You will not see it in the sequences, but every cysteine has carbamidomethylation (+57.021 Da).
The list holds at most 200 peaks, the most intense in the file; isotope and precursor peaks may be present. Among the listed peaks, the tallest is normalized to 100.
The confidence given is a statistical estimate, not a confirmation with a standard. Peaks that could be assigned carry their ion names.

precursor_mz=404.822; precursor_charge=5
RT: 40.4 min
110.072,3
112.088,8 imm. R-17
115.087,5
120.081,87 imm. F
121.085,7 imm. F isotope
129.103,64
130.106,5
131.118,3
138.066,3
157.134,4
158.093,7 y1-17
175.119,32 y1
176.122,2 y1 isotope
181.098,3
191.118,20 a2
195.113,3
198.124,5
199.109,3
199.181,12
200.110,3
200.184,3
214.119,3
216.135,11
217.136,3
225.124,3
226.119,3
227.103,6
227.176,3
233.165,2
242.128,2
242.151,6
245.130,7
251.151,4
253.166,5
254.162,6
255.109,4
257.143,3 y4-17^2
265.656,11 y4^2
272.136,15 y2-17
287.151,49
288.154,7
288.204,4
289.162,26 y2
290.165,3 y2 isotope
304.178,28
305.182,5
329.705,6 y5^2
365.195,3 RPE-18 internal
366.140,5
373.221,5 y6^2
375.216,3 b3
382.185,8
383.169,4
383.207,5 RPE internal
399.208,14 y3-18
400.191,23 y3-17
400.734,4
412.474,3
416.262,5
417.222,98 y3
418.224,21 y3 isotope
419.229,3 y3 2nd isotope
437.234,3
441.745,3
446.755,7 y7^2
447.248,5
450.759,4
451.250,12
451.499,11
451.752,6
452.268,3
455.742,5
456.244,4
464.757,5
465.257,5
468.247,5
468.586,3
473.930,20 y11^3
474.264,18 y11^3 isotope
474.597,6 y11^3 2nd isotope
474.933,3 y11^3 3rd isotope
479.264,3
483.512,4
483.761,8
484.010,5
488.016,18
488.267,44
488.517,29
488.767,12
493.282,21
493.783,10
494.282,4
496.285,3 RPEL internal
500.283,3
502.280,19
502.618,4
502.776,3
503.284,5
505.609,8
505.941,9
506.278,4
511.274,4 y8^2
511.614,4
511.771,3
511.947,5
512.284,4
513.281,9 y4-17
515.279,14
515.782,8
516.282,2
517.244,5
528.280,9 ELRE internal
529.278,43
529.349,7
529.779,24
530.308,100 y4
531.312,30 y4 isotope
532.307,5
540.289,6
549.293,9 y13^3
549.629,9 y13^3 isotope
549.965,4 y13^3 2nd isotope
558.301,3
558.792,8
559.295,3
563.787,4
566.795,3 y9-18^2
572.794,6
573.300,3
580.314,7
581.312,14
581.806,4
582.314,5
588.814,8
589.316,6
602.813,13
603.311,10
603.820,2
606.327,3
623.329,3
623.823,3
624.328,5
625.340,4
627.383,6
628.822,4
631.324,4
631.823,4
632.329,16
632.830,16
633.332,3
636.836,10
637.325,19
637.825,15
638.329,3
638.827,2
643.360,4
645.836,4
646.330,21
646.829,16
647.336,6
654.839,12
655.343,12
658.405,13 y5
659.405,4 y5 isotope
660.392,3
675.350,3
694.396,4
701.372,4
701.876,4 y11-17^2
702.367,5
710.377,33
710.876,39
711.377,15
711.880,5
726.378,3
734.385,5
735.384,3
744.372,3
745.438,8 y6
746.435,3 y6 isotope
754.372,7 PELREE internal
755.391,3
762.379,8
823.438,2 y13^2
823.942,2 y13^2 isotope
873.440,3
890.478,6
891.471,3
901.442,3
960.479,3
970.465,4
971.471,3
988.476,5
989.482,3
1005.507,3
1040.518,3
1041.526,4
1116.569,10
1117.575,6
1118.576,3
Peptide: AFRPELREEFSKLQNR - 0.99
PTMs: none | Matched intensity: 36% | Taxon: Homo sapiens | Precursor neutral mass: 2019.074 Da

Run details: The sample derives from Homo sapiens. Digestion was done with trypsin. Spectra were acquired by HCD fragmentation.